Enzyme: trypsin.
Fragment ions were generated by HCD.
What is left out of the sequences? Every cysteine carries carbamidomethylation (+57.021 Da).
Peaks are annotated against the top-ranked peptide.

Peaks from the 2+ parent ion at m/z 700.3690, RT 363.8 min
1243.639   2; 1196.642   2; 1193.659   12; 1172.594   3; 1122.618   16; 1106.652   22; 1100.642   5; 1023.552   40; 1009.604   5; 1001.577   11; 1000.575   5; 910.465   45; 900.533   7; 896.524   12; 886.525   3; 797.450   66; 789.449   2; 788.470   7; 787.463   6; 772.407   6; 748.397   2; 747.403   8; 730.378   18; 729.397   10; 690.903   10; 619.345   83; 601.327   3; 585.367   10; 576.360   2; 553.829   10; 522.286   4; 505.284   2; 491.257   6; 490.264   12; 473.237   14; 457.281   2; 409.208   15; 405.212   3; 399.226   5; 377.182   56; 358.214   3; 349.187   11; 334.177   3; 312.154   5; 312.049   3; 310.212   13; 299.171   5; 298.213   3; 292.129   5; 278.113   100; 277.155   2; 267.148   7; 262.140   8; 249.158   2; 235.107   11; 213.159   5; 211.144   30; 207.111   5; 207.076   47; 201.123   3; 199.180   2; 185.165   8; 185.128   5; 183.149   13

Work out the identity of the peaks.
y2 = 262.14 | y3 = 409.21 | y5 = 619.35 | y6 = 747.40 | y7 = 910.47 | y8 = 1023.55 | y9 = 1122.62 | y10 = 1193.66 | b1 = 207.08 | b2 = 278.11 | b3 = 377.18 | b4 = 490.26 | y6-H2O = 729.40 | y6-NH3 = 730.38 | a3 = 349.19 | internal PL-CO = 183.15 | internal VL-CO = 185.17 | internal PL = 211.14 | internal VL = 213.16 | internal LY-CO = 249.16 | internal LY = 277.16 | internal YQ = 292.13 | internal PLF = 358.21 | internal LYQ = 405.21 | internal PLFD = 473.24

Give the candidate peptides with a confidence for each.
[+43.0058]-YAVLYQPLFDK
ID confidence: 99%